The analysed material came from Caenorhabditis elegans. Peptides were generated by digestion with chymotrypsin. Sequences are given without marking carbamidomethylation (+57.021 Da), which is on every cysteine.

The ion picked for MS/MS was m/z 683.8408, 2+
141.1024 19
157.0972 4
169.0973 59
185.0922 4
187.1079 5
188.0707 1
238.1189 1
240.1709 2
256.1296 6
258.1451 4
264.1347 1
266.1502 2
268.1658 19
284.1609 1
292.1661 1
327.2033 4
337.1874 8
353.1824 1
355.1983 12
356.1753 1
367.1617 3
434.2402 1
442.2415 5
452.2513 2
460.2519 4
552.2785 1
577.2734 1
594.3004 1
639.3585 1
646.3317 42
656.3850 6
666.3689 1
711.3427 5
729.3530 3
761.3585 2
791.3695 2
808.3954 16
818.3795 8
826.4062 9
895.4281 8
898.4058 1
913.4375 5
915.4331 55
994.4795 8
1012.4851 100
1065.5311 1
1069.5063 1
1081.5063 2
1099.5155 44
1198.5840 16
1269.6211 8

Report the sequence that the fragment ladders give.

Precursor m/z 683.8408, charge 2+, neutral mass 1365.667 Da.

y fragments, read from the C-terminus, starting with one water and one proton (19.018):
y ion 646.3317: +627.3139 = an unread stretch
y ion 761.3585: +115.0268 = D
y ion 818.3795: +57.0210 = G
y ion 915.4331: +97.0536 = P
y ion 1012.4851: +97.0520 = P
y ion 1099.5155: +87.0304 = S
y ion 1198.5840: +99.0685 = V
y ion 1269.6211: +71.0371 = A
From: last y ion; to: whole peptide (MH+); difference: 97.05 = P

In the b series, reading runs from the N-terminus and begins at a proton (1.007):
b2 169.0973: +168.0900 = a gap consistent with A + P
b3 268.1658: +99.0685 = V
b4 355.1983: +87.0325 = S
b5 452.2513: +97.0530 = P

That gives PAVSPPGD[627.3139 Da]; these steps do not settle the rest.

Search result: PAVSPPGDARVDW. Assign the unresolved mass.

Gap 627.3139 -> ARVDW (627.313)
The peptide's calculated mass is 1365.668 Da.

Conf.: 99%
Ions assigned:
  141.1024 a2
  157.0972 internal SP-CO
  169.0973 b2
  185.0922 internal SP
  187.1079 internal VS
  240.1709 a3
  258.1451 internal AVS
  266.1502 internal VSP-H2O
  268.1658 b3
  284.1609 internal VSP
  327.2033 a4
  337.1874 b4-H2O
  355.1983 b4
  367.1617 internal PPGD
  434.2402 b5-H2O
  442.2415 internal DARV
  452.2513 b5
  594.3004 internal PPGDAR
  646.3317 y5
  761.3585 y6
  818.3795 y7
  898.4058 y8-NH3
  915.4331 y8
  994.4795 y9-H2O
  1012.4851 y9
  1081.5063 y10-H2O
  1099.5155 y10
  1198.5840 y11
  1269.6211 y12